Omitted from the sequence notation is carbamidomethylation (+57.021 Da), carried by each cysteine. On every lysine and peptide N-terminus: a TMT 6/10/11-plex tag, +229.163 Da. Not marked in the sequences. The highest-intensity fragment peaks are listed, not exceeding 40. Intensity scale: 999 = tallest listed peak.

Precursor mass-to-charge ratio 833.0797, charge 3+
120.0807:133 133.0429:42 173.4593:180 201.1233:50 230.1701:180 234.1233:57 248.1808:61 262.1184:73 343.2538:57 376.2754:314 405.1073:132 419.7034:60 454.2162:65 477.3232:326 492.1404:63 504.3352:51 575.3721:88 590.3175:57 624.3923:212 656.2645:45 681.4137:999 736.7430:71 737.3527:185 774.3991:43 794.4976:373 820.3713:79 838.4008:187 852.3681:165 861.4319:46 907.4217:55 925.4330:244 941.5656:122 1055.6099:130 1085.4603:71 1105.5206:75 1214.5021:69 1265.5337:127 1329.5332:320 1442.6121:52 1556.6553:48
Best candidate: LSCM[Oxidation]TSCEDINFLGFTK (99%)
Modified residues: oxidation on M4 | Formula: C102[13C]8H175N23[15N]2O34S3 | Error: +2.7 ppm | Share of listed intensity explained: 83% | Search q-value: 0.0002 | Precursor neutral mass: 2496.217 Da
Ion assignments: 376.2754 (y1 +K), 477.3232 (y2 +T), 624.3923 (y3 +F), 681.4137 (y4 +G), 794.4976 (y5 +L), 941.5656 (y6 +F), 1055.6099 (y7 +N), 343.2538 (b1 +L), 590.3175 (b3 +SC), 737.3527 (b4 +M[Oxidation]), 838.4008 (b5 +T), 925.4330 (b6 +S), 1085.4603 (b7 +C), 1214.5021 (b8 +E), 1329.5332 (b9 +D), 1442.6121 (b10 +I), 1556.6553 (b11 +N), 774.3991 (b5-CH4SO), 861.4319 (b6-CH4SO), 907.4217 (b6-H2O), 1265.5337 (b9-CH4SO), 234.1233 (int NF-CO), 262.1184 (int NF), 405.1073 (int CED), 492.1404 (int SCED), 120.0807 (imm. F), 133.0429 (imm. C(cam)), 230.1701 (tag ion)

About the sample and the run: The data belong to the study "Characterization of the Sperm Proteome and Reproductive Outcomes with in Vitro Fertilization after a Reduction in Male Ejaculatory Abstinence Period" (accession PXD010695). organism=Homo sapiens. Recorded for this sample: material: sperm from semen; clinical group: normal. Proteolytic enzyme: trypsin. Tandem mass spectra were obtained on Orbitrap Fusion by means of HCD fragmentation.